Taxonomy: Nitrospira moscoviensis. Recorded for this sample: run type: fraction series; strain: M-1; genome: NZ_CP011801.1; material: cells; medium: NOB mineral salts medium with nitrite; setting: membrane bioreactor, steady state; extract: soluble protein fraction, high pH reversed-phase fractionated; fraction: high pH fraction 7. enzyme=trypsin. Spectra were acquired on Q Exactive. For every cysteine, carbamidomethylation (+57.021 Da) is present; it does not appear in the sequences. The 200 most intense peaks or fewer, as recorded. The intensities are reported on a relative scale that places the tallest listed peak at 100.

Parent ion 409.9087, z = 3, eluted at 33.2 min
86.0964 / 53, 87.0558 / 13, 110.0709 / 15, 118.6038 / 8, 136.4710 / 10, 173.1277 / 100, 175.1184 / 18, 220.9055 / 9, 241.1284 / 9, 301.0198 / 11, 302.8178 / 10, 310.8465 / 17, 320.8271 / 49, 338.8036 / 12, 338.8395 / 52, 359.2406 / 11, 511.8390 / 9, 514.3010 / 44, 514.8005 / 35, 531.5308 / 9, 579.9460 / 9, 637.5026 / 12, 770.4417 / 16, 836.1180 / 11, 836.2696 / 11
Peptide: SLTRPLSNIAR - fairly high
Elemental formula: C52H94N18O16; Calculated mass: 1226.7095 Da; Mass error: -4.3 ppm; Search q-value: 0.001; Organism: Nitrospira moscoviensis; Observed mass: 1226.704 Da; Stretches of unproven order: S1-L2, T3-R4, P5-N8, I9-A10
Fragment annotation:
L/I immonium	86.0964
N immonium	87.0558
a2	173.1277
y1	175.1184
y3	359.2406
y9^2	514.3010
y9^2+i	514.8005
y7	770.4417